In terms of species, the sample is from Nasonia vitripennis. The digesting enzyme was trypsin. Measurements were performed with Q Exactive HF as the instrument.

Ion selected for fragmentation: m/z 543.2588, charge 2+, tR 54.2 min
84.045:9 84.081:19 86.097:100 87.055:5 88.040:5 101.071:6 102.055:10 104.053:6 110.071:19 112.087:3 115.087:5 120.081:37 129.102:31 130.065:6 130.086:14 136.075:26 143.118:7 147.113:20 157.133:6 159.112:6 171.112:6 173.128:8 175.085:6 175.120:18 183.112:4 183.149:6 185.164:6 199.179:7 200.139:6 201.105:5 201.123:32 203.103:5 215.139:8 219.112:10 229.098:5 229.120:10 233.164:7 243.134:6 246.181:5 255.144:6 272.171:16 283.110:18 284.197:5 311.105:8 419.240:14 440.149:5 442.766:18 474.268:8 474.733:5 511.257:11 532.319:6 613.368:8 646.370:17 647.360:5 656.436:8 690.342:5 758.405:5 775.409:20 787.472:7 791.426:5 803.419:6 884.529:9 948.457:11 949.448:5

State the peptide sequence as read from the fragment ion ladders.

A neutral mass of 1084.503 Da follows from the precursor at m/z 543.2588 with charge 2+.

With water plus a proton (19.018) as the starting point, the y ladder from the C-terminus reads:
y1 175.120: +156.102 = R
y2 272.171: +97.051 = P
y3 419.240: +147.069 = F
y4 532.319: +113.079 = L/I
y5 646.370: +114.051 = N
y6 775.409: +129.039 = E
Intact peptide (MH+) less the final y ion: 310.10 = possibly M(+15.99) + Y

b series, N-terminal end first, starting from the mass of a proton (1.007):
b2 311.105: +310.098 = possibly M(+15.99) + Y
b3 440.149: +129.044 = E

Putting the steps together: {310.098}ENLFPR. This is not a full sequence. Read L as L or I.

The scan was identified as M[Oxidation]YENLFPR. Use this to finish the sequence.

310.098 Da is M[Oxidation]Y, whose residues add up to 310.099.
Calculated mass 1084.501 Da; observed 1084.503 Da.

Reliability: near certain
Labelled peaks: 86.10 -> imm. L/I, 120.08 -> imm. F, 136.08 -> imm. Y, 775.41 -> y6, 175.12 -> y1, 283.11 -> a2, 646.37 -> y5, 272.17 -> y2, 419.24 -> y3, 511.26 -> prec-CH4SO++, 102.06 -> imm. E, 84.05 -> imm. E-H2O, 311.11 -> b2, 532.32 -> y4, 255.14 -> y2-NH3, 104.05 -> imm. M, 87.06 -> imm. N, 440.15 -> b3, 112.09 -> imm. R-NH3